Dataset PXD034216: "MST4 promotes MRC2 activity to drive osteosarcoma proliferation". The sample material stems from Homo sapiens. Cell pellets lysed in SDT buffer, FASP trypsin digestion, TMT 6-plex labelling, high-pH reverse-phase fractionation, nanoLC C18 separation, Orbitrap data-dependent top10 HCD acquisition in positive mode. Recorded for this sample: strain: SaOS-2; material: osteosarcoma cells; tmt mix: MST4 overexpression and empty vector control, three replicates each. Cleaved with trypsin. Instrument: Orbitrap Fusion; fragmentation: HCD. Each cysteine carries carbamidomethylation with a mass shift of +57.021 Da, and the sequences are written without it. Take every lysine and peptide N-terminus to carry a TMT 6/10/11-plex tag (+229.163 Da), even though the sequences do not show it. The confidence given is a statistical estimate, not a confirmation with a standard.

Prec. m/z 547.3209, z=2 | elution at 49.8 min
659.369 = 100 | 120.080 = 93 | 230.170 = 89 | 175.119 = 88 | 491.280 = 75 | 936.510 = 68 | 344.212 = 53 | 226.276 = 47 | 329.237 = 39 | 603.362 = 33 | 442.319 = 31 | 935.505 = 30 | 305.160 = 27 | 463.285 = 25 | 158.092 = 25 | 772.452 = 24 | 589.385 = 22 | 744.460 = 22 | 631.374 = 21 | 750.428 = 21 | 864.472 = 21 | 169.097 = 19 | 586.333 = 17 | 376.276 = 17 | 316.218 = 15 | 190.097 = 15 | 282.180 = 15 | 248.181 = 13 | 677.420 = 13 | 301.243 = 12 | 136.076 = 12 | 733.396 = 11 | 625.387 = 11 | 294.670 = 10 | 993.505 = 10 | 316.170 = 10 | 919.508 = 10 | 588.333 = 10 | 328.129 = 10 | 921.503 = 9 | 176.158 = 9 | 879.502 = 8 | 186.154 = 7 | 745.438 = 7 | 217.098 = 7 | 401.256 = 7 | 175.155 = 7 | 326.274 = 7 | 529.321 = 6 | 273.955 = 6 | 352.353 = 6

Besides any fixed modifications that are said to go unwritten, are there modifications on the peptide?
Modifications to report: none.

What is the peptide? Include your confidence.
* NFPAIFR | high, 99%

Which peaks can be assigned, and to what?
[(659.369, "b4+"), (120.080, "F immonium"), (230.170, "whole tag"), (175.119, "y1+"), (491.280, "b2+"), (344.212, "b1+"), (603.362, "y5+"), (305.160, "y2-NH3+"), (463.285, "a2+"), (158.092, "y1-NH3+"), (772.452, "b5+"), (744.460, "a5+"), (631.374, "a4+"), (750.428, "y6+"), (169.097, "int. PA"), (586.333, "y5-NH3+"), (316.218, "a1+"), (282.180, "int. PAI"), (733.396, "y6-NH3+"), (588.333, "b3+")]

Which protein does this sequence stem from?
tRNA (guanine-N(7)-)-methyltransferase (METTL1, Q9UBP6), residues 251 to 257.

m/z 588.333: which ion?
The peak at m/z 588.333 is assigned to b3+, which represents the first 3 residues (NFP), charge 1+.

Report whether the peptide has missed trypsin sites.
None.